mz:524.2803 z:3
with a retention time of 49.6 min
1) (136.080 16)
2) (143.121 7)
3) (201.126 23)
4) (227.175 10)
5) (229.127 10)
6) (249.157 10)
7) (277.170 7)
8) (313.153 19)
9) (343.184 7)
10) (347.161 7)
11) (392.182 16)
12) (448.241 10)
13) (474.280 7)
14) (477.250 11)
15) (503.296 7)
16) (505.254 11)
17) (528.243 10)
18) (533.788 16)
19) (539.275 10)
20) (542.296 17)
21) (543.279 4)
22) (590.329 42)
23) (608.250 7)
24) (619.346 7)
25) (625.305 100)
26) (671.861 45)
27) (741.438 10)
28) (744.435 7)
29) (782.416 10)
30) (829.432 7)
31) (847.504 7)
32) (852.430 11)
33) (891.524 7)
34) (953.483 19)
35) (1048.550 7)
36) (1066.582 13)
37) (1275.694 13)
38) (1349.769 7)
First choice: DLYILTGAVPSEHR - very high, 99%
Mods: none | Precursor error: +2.5 ppm | Share of listed intensity explained: 60% | Bond coverage: 6 of 13 | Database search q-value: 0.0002 | Protein match: Endonuclease domain-containing 1 protein (Endod1, Q8C522) | Residues: 195-208 | Measured neutral mass: 1569.819 Da | Order taken from the database: D1-L2, G7-V9, P10-R14
Ion assignments:
625.305	y5
313.153	y5^2+
852.430	y8
953.483	y9
477.250	y9^2+
533.788	y10^2+
590.329	y11^2+
671.861	y12^2+
448.241	y12^3+
392.182	b3
1048.550	y10-H2O
201.126	a2
227.175	int. IL

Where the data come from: The sample was sourced from Mus musculus. Conditions of this sample: time: adult. Digestion protease: trypsin. Tandem mass spectra were obtained on TripleTOF 5600.